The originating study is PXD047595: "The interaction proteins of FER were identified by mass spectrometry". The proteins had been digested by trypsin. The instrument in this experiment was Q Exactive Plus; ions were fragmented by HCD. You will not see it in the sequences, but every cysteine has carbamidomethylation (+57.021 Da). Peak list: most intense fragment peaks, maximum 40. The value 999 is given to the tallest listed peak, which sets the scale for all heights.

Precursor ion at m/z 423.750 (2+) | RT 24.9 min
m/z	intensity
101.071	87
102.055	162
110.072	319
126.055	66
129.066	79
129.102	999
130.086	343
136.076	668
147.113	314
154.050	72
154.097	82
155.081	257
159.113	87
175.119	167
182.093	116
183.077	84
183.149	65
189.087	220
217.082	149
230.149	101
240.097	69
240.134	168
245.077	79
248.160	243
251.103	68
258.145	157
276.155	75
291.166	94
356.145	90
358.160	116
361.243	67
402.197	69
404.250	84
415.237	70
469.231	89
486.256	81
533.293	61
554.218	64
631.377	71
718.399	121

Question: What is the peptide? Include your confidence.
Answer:
  KEDIITK [confident]

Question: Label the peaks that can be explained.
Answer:
- 147.11: y1+
- 248.16: y2+
- 361.24: y3+
- 718.40: y6+
- 258.15: b2+
- 486.26: b4+
- 129.10: y1-H2O+
- 130.09: y1-NH3+
- 240.13: b2-H2O+
- 356.15: b3-NH3+
- 469.23: b4-NH3+
- 291.17: b5-H2O++
- 230.15: a2+
- 415.24: precursor-NH3++
- 358.16: internal-EDI
- 102.06: imm E

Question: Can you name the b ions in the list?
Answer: b2 and b4.

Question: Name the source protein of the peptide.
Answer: DEK domain-containing chromatin-associated protein 3 (DEK3, Q9SUA1), residues 441 to 447; it is shared, with other genes numbering 4.

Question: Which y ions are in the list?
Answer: y1, y2, y3 and y6.